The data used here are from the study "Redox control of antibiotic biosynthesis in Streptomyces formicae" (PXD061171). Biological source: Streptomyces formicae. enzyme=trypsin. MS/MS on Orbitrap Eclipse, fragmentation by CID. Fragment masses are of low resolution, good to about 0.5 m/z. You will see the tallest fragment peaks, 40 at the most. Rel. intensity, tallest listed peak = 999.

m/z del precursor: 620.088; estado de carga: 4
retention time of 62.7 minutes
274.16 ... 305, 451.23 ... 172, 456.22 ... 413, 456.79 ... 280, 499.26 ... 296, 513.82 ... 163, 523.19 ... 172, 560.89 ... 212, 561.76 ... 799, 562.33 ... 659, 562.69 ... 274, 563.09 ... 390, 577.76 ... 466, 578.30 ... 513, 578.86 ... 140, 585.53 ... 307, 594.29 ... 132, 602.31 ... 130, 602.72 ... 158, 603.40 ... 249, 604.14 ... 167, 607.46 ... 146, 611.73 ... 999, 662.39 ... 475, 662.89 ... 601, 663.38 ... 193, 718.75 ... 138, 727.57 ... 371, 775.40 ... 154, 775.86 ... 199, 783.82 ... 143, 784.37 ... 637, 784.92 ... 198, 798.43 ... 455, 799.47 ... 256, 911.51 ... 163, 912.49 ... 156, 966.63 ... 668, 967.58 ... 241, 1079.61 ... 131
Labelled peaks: 451.23 y1, 523.19 y11+++, 560.89 y12+++, 561.76 y7++, 578.30 b8++, 602.31 y3-NH3, 662.39 y9++, 775.40 y4, 784.37 y11++, 798.43 b5, 799.47 b5 isotope, 911.51 b6
Candidate sequences:
#1 (tmtpro)-ASTSFLNESNPSYRPAK(tmtpro) (confidence 0.90)
Modifications: a TMTpro tag on the N-terminus and a TMTpro tag on K17 | Molecular formula: C97[13C]14H175N25[15N]4O34 | Intensity explained: 33% | Protein match: ABC-type dipeptide transport system, periplasmic component (KY5_2634, A0A291Q7R3) | Protein positions: 345-361 | Observed mass: 2476.323 Da